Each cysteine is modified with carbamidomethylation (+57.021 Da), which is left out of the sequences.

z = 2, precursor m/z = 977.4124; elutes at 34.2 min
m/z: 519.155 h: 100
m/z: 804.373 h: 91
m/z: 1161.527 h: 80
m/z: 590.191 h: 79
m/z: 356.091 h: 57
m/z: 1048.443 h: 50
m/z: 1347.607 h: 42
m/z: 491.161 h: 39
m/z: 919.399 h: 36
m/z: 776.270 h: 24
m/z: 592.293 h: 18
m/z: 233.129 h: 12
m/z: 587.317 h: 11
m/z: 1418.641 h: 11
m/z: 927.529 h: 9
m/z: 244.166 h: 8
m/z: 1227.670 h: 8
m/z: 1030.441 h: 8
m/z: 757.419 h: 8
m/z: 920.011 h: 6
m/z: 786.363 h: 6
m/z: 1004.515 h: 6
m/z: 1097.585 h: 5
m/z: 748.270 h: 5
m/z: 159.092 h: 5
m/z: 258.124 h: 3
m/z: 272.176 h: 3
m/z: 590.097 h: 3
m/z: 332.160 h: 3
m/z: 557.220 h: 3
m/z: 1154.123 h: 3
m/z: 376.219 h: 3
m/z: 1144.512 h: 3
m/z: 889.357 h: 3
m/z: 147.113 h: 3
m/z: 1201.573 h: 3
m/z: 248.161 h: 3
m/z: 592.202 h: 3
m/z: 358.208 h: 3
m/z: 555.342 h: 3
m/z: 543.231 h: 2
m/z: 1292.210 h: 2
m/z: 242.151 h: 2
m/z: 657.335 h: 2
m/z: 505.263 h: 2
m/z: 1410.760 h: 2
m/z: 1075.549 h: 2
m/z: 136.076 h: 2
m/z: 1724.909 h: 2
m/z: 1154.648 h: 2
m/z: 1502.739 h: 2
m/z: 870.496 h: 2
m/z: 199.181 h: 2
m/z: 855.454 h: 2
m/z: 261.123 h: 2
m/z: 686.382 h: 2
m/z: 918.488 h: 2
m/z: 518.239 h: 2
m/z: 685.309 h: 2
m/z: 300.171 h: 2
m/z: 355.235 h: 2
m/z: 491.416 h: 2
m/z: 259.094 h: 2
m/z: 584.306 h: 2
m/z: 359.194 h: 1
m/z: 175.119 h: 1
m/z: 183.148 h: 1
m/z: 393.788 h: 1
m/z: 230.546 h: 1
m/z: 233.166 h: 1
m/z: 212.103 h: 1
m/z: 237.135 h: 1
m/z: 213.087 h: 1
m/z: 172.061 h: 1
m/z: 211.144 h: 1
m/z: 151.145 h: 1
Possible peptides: {"CDPYAWLEDPDSEQTK": 0.99}
Modified residues: only the fixed ones
Theoretical neutral mass: 1952.8098 Da
Explained intensity: 48%
Bond coverage: 11 of 15
Protein: Prolyl endopeptidase (PREP, P48147)
Residues: 25-40
Organism: Homo sapiens
Neutral mass: 1952.810 Da
Residues the ladder does not order: C1-Y4, P10-D11
Ion assignments:
| m/z | ion |
|---|---|
| 147.113 | y1 |
| 248.161 | y2 |
| 376.219 | y3 |
| 505.263 | y4 |
| 592.293 | y5 |
| 804.373 | y7 |
| 919.399 | y8 |
| 1048.443 | y9 |
| 1161.527 | y10 |
| 1347.607 | y11 |
| 1418.641 | y12 |
| 358.208 | y3-H2O |
| 359.194 | y3-NH3 |
| 786.363 | y7-H2O |
| 1030.441 | y9-H2O |
| 213.087 | int. DP |
| 233.129 | int. PY-CO |
| 258.124 | int. AW |
| 261.123 | int. PY |
| 272.176 | int. WL-CO |
| 300.171 | int. WL |
| 332.160 | int. PYA |
| 518.239 | int. PYAW |
| 557.220 | int. PDSEQ |
| 136.076 | Imm-Y |
| 159.092 | Imm-W |

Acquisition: Source organism: Homo sapiens. Experimental condition: run type: fraction series; strain: Hep3B; material: cells; health: hepatocellular carcinoma; method: Q Exactive, data-dependent LC-MS/MS; fraction: fraction 22. Fragmentation by HCD.